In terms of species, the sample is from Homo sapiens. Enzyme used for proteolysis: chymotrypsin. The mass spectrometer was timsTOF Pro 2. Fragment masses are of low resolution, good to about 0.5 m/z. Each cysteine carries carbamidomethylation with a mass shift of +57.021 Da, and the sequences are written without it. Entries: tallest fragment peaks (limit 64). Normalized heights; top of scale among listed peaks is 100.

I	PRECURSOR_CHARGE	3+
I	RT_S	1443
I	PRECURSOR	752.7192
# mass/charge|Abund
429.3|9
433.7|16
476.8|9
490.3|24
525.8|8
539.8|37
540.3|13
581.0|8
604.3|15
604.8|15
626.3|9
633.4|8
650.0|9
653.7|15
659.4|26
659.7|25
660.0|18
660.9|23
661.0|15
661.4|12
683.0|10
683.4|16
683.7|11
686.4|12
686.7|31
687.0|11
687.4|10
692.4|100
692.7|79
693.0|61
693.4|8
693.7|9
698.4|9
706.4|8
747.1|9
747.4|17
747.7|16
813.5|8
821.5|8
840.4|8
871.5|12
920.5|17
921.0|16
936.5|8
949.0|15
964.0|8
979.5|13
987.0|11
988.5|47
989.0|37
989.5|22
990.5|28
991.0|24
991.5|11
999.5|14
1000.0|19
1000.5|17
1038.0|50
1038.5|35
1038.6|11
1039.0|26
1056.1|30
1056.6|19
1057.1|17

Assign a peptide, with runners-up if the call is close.
SNKVENHGLVELDDKPTVVY - 99%

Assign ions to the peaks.
b4 (429.3), b8 2+ (433.7), b9 2+ (490.3), b10 2+ (539.8), b19 3+ (692.4), y6 (706.4), y7 (821.5), y8 (936.5), y17 2+ (964.0), b9 (979.5), b18 2+ (988.5), b19 2+ (1038.0)

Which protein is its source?
Interphotoreceptor matrix proteoglycan 2 (IMPG2, Q9BZV3), residues 330 to 349.

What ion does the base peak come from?
Peak at m/z 692.4, assigned b19 3+: the first 19 residues (SNKVENHGLVELDDKPTVV), charge 3+.

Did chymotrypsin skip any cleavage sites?
2 in total, after L9 and L12.